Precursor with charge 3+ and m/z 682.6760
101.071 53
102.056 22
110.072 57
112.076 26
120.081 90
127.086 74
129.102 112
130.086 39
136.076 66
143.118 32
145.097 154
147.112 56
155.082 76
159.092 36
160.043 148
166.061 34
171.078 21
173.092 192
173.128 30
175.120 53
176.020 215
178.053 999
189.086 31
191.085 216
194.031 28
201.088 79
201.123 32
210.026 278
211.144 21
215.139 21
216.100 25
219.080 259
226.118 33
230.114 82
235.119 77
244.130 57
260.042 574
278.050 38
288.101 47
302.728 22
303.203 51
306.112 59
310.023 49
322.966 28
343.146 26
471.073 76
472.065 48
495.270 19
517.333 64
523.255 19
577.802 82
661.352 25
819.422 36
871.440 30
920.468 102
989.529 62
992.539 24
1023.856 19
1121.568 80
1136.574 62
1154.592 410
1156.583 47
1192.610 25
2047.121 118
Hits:
  M(+15.99)ASLMTQIPHTSAAQTVSR | probable
Modified residues: oxidation on M1 | Calculated mass: 2045.0034 Da | Intensity explained: 27% | Bonds covered: 7 of 18 | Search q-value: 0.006 | Measured neutral mass: 2045.006 Da
Ions assigned: 175.12: y1, 661.35: y6, 819.42: y8, 920.47: y9, 1154.59: y11, 577.80: y11++, 219.08: b2, 306.11: b3, 1136.57: y11-H2O, 155.08: b2-CH4SO, 288.10: b3-H2O, 191.09: a2, 230.11: SAA internal, 101.07: immonium Q, 110.07: immonium H

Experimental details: Proteins were proteolysed with trypsin. Instrument for these spectra: Orbitrap Fusion. Fragment m/z values are singly charged equivalents where a charge could be assigned, and as recorded otherwise.